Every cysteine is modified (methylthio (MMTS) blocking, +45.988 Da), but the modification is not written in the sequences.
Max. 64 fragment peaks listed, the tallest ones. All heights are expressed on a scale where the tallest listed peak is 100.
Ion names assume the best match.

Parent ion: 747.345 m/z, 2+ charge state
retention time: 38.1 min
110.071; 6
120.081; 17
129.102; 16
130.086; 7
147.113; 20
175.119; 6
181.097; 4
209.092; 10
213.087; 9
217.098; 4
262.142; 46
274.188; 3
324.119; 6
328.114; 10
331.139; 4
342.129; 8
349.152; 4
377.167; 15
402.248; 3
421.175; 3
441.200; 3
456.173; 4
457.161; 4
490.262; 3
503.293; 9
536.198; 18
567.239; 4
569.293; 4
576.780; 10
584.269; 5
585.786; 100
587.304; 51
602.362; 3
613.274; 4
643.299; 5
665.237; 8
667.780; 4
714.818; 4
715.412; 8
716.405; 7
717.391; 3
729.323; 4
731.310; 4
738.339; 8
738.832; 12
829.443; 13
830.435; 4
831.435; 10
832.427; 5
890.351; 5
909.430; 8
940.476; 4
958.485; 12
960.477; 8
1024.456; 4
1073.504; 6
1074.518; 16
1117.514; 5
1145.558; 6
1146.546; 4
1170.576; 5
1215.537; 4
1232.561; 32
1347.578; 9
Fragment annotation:
m/z 147.113: y1
m/z 262.142: y2
m/z 377.167: y3
m/z 587.304: y5
m/z 829.443: y7
m/z 958.485: y8
m/z 1073.504: y9
m/z 1170.576: y10
m/z 585.786: y10(2+)
m/z 643.299: y11(2+)
m/z 209.092: b2
m/z 324.119: b3
m/z 421.175: b4
m/z 536.198: b5
m/z 665.237: b6
m/z 1117.514: b10
m/z 1232.561: b11
m/z 1347.578: b12
m/z 129.102: y1-18
m/z 130.086: y1-17
m/z 569.293: y5-18
m/z 940.476: y8-18
m/z 576.780: y10-18(2+)
m/z 890.351: b8-17
m/z 181.097: a2
m/z 738.339: precursor-18(2+)
m/z 738.832: precursor-17(2+)
m/z 213.087: internal PD
m/z 328.114: internal DPD
m/z 342.129: internal PDE
m/z 441.200: internal PLDD
m/z 456.173: internal PDEN
m/z 584.269: internal PDENK
What it could be: {"[-17.0265]-QPDPDENKPLDDK": "high, 99%"}
Bond coverage: 9 of 12
From protein: Calpastatin (Cast, P27321)
Residues: 587-599

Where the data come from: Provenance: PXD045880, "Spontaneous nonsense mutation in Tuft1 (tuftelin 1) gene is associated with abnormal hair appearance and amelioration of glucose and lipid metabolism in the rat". Derived from Rattus norvegicus. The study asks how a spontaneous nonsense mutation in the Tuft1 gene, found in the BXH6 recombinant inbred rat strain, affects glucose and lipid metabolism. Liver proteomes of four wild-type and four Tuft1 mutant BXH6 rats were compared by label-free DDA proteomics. Sample details: strain: BXH6 recombinant inbred; material: liver; genotype: Tuft1 nonsense mutant. Enzymatic digestion was performed using trypsin. The instrument was Orbitrap Exploris 480, and the fragmentation method was HCD.